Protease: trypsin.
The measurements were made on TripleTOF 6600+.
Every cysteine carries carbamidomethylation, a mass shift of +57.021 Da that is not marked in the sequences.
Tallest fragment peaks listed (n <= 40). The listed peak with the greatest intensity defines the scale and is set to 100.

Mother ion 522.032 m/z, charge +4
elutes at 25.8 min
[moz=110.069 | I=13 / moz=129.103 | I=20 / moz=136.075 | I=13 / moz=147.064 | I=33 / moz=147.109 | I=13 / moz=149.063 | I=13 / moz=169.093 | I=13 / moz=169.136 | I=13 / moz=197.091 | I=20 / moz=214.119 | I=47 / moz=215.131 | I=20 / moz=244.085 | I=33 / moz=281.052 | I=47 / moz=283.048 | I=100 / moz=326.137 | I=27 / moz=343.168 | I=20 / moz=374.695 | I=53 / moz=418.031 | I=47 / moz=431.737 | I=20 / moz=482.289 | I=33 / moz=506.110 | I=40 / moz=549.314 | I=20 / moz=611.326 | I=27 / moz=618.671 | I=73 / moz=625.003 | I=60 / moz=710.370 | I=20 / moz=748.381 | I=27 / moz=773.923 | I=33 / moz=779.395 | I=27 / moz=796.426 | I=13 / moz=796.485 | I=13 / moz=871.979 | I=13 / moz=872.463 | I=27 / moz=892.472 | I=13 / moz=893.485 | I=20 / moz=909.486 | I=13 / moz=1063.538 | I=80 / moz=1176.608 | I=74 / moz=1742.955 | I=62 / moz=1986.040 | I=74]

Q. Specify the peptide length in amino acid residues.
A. Length: 18 residues.

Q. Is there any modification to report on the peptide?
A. No, there is none to report.

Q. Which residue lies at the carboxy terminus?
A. Arginine, written R.

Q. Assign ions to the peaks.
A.
m/z 110.069: H immonium
m/z 197.091: b2-NH3+
m/z 214.119: b2+
m/z 326.137: b3-NH3+
m/z 374.695: y6++
m/z 482.289: y4+
m/z 549.314: y14+++
m/z 611.326: y5+
m/z 748.381: y6+
m/z 773.923: y13++
m/z 779.395: b7-NH3+
m/z 796.426: b7+
m/z 871.979: y15++
m/z 892.472: b8-NH3+
m/z 1063.538: y9+
m/z 1176.608: y10+
m/z 1742.955: y15+
m/z 1986.040: y17+

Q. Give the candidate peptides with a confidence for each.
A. VNEPVKEILDSIHEGHIR
Posterior probability: 0.99
Next best: nothing close

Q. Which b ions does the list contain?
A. b2 and b7.

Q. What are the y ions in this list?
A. y4, y5, y6, y9, y10, y13, y14, y15 and y17.